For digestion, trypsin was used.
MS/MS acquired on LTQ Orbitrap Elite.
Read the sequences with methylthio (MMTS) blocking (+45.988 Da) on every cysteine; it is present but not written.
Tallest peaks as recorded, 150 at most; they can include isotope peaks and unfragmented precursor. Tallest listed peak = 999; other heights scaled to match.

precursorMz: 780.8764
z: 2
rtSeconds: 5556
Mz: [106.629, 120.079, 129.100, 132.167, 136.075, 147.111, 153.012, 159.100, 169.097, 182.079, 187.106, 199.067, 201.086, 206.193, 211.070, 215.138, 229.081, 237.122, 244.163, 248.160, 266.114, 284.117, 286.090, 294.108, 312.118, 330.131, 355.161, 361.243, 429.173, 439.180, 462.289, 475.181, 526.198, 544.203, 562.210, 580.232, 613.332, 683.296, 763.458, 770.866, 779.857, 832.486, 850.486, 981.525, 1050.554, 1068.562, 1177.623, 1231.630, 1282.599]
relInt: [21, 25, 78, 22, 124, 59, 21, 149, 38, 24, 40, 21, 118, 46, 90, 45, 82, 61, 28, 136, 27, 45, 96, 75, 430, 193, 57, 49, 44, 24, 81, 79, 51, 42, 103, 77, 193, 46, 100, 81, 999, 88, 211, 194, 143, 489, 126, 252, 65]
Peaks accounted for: 147.11 y1 +K | 248.16 y2 +T | 361.24 y3 +L | 462.29 y4 +T | 763.46 y7 +STL | 850.49 y8 +S | 981.53 y9 +M | 1068.56 y10 +S | 1231.63 y11 +Y | 229.08 b2 +(+26)-DS | 330.13 b3 +T | 580.23 b5 +YS | 129.10 y1-H2O | 832.49 y8-H2O | 1050.55 y10-H2O | 211.07 b2-H2O | 312.12 b3-H2O | 475.18 b4-H2O | 562.21 b5-H2O | 201.09 a2 | 215.14 internal TL | 439.18 internal STYS | 136.08 immonium Y
Peptide call: (+26)-DSTYSMSSTLTLTK
Confidence: 90%
Mods: an acetaldehyde adduct on the N-terminus | Monoisotopic mass: 1559.7389 Da | Precursor error: -0.4 ppm | Share of listed intensity explained: 57% | Cleavages seen: 10 of 13 | Neutral mass: 1559.738 Da